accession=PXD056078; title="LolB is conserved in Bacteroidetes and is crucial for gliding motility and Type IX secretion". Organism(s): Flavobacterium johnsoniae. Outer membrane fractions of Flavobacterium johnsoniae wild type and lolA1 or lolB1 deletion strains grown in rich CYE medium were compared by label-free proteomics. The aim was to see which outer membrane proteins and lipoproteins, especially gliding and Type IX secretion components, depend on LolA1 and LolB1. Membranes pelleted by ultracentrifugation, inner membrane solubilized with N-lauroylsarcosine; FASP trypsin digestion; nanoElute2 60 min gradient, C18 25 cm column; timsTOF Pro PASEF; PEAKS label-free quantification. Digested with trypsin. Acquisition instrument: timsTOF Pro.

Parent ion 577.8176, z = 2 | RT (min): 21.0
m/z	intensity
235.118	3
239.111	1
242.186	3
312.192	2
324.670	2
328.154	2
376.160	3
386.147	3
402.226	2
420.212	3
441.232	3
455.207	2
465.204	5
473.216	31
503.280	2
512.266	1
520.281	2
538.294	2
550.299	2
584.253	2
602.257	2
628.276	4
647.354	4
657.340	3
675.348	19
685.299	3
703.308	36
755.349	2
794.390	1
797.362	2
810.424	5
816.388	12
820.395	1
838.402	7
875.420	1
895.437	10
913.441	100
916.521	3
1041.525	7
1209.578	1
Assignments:
- 376.160: y(3) +HYG
- 473.216: y(4) +P
- 602.257: y(5) +E
- 703.308: y(6) +T
- 816.388: y(7) +I
- 913.441: y(8) +P
- 1041.525: y(9) +K
- 242.186: b(2) +LK
- 916.521: b(8)
- 455.207: y(4)-H2O
- 584.253: y(5)-H2O
- 685.299: y(6)-H2O
- 895.437: y(8)-H2O
- 512.266: y(9)-H2O++
- 235.118: int(PH)
- 312.192: int(PIT)
- 441.232: int(PITE)
- 675.348: int(PITEPH)
Interpretation: LKPITEPHYG
Estimated confidence: near certain, 99%
Competing matches: none
PTMs: none
Formula: C54H83N13O15
Precursor error: +6.5 ppm
Cleavages seen: 8 of 9
From protein: Ammonium transporter (SAMN05444388_101608, A0A1M5GXH6)
Organism: Flavobacterium johnsoniae
Neutral mass: 1153.621 Da